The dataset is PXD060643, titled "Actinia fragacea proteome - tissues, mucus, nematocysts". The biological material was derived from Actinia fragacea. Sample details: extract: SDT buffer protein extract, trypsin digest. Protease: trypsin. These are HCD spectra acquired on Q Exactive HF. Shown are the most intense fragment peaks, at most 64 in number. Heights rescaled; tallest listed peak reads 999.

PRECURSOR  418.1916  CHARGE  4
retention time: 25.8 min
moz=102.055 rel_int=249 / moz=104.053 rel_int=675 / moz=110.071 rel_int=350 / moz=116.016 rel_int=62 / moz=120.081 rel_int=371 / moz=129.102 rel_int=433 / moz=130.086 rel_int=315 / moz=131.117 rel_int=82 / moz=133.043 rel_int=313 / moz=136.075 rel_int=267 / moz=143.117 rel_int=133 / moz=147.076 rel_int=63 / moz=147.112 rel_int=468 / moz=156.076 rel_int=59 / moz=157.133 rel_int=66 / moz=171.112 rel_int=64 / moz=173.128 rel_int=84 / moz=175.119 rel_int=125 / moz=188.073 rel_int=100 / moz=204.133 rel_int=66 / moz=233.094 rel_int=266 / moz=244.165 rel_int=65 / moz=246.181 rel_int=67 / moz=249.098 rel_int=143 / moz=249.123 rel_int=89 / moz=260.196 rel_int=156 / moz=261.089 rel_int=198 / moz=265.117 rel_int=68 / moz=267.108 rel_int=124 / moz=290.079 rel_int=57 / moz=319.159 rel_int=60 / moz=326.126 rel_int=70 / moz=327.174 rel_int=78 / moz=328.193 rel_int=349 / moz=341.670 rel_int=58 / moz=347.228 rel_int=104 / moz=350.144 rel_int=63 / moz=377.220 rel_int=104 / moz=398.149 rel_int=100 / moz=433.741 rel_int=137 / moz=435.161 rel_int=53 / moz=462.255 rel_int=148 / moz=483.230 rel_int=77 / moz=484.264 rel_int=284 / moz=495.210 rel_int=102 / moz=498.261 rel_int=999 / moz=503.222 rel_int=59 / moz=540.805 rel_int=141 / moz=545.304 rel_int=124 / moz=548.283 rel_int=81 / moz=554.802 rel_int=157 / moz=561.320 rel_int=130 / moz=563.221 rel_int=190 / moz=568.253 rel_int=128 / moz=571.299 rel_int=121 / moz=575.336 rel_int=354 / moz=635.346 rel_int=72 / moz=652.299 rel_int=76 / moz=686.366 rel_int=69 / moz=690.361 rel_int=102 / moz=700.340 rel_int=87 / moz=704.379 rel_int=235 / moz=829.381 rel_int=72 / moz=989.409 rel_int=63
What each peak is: [(147.112, "y_1"), (246.181, "y_2"), (377.220, "y_3"), (571.299, "y_5"), (700.340, "y_6"), (829.381, "y_7"), (989.409, "y_8"), (495.210, "y_8++"), (261.089, "b_2"), (398.149, "b_3"), (568.253, "b_5"), (129.102, "y_1-H2O"), (130.086, "y_1-NH3"), (341.670, "y_6-H2O++"), (233.094, "a_2"), (326.126, "int GHM"), (102.055, "E immonium"), (104.053, "M immonium"), (110.071, "H immonium"), (133.043, "C(cam) immonium")]
Assignment: MEHLGLC[Carbamidomethyl]EEGHMVK [99%]
PTMs: carbamidomethylation on C7 | Molecular formula: C69H112N20O22S3 | Theoretical neutral mass: 1668.7422 Da | Error: -2.9 ppm | Share of listed intensity explained: 40% | Cleavages seen: 10 of 13 | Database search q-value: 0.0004 | Protein: Protein LONG AFTER FAR-RED 3-like (LOC116297301, A0A6P8I8H4) | Observed mass: 1668.737 Da | Residues whose order the peaks leave open: M1-E2, L4-G5, G10-H11